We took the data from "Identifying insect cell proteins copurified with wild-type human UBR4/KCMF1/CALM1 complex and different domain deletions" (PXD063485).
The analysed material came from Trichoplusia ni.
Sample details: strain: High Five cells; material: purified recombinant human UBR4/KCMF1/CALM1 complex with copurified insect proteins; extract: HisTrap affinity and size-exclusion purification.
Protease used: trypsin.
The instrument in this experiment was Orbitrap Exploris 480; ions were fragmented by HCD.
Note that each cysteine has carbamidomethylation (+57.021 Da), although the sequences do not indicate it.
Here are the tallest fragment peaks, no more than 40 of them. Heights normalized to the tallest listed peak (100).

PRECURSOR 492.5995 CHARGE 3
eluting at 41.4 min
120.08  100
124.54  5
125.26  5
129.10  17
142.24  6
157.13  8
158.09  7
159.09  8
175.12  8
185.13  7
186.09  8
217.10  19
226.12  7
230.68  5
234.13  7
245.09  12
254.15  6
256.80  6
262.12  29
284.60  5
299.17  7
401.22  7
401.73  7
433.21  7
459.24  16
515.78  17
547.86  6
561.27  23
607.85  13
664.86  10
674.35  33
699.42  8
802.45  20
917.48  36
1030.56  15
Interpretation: FNALIDKLQEER - 0.99
Modifications: none
Precursor mass error: -0.9 ppm
Explained intensity: 78%
Backbone bonds with an ion: 9 of 11
Observed mass: 1474.777 Da
Order not shown by the fragments: A3-L4
Fragment ions:
120.08  100 [F immonium]
124.54  5 [unknown]
125.26  5 [unknown]
129.10  17 [unknown]
142.24  6 [unknown]
157.13  8 [int AL-CO]
158.09  7 [y1-NH3]
159.09  8 [unknown]
175.12  8 [y1]
185.13  7 [int AL]
186.09  8 [int NA]
217.10  19 [unknown]
226.12  7 [unknown]
230.68  5 [unknown]
234.13  7 [a2]
245.09  12 [b2-NH3]
254.15  6 [unknown]
256.80  6 [unknown]
262.12  29 [b2]
284.60  5 [unknown]
299.17  7 [int NAL]
401.22  7 [unknown]
401.73  7 [b7 2+]
433.21  7 [y3]
459.24  16 [y7 2+]
515.78  17 [y8 2+]
547.86  6 [unknown]
561.27  23 [y4]
607.85  13 [y10 2+]
664.86  10 [y11 2+]
674.35  33 [b6]
699.42  8 [unknown]
802.45  20 [b7]
917.48  36 [y7]
1030.56  15 [y8]